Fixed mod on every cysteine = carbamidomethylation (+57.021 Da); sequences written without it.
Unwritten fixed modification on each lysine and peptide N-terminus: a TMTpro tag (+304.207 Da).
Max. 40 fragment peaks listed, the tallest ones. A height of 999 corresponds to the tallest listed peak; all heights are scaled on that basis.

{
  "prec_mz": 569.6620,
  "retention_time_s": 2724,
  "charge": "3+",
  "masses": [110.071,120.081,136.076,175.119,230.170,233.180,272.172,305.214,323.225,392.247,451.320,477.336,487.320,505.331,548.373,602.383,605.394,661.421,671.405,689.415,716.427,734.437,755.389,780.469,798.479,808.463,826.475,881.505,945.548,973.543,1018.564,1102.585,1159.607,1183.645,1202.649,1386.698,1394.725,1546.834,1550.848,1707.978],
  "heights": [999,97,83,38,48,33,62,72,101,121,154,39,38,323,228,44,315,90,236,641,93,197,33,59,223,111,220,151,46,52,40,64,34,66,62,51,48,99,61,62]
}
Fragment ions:
| m/z | ion |
|---|---|
| 451.32 | y1 +K |
| 548.37 | y2 +P |
| 605.39 | y3 +G |
| 734.44 | y4 +E |
| 881.51 | y5 +F |
| 1018.56 | y6 +H |
| 1202.65 | y8 +PS |
| 392.25 | b1 +S |
| 505.33 | b2 +L |
| 602.38 | b3 +P |
| 689.42 | b4 +S |
| 826.48 | b5 +H |
| 973.54 | b6 +F |
| 1102.59 | b7 +E |
| 1159.61 | b8 +G |
| 716.43 | y4-H2O |
| 487.32 | b2-H2O |
| 671.41 | b4-H2O |
| 808.46 | b5-H2O |
| 477.34 | a2 |
| 661.42 | a4 |
| 798.48 | a5 |
| 945.55 | a6 |
| 110.07 | Imm-H |
| 120.08 | Imm-F |
| 305.21 | whole tag |
Interpretation: SLPSHFEGPK
ID confidence: 99%
Lower-ranked matches: none
Formula: C66[13C]14H125N15[15N]4O21 | Calculated mass: 1705.9649 Da | Precursor mass error: -0.4 ppm | Backbone bonds with an ion: 9 of 9 | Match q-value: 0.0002 | Protein match: Serine/threonine-protein kinase LMTK2 (Lmtk2, D3ZBH5)

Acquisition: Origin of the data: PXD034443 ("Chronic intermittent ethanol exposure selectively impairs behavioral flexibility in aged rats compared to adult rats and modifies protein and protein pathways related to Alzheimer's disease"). The specimen is from Rattus norvegicus. Experimental condition: material: hippocampus; time: aged (70 weeks old at start); tmt mix: ethanol gavage and water gavage rats; fraction: 6. Proteins were digested with trypsin. The data come from Q Exactive HF.